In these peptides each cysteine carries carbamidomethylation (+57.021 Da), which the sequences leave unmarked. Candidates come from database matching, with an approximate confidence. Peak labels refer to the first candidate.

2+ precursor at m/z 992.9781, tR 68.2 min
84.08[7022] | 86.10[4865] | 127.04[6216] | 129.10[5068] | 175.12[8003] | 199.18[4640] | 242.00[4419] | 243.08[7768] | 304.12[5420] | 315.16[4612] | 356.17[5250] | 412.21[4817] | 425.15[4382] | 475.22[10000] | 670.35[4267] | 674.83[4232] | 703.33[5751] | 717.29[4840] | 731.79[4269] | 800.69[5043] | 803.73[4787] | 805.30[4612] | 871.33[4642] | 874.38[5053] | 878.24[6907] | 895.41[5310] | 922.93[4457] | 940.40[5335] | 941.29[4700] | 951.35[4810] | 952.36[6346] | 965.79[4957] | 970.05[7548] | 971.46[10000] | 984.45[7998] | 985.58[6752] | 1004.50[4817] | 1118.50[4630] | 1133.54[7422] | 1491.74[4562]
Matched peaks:
- 86.10: imm. L/I
- 175.12: y1
- 243.08: b2-H2O
- 475.22: y4
- 703.33: y6
- 984.45: prec-NH3++
- 1004.50: y9
- 1133.54: y10
Proposed peptide: EMYASK(+43.01)VESTIEVNADR, 35%

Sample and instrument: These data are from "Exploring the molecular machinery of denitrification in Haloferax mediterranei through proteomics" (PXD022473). Organism(s): Haloferax mediterranei ATCC 33500. Conditions of this sample: strain: R-4 (ATCC 33500); material: membrane fraction (detergent micelles); genotype: wild type; treatment: anaerobic with 50 mM nitrate (denitrifying); time: 6 days anaerobic incubation; medium: 20% salt water with 0.5% yeast extract; extract: Triton X-100 solubilised membrane proteins; method: reversed-phase peptide LC, positive ESI QTOF, Auto MS/MS. Proteolysis was carried out with trypsin. The peptide ions were fragmented by CID.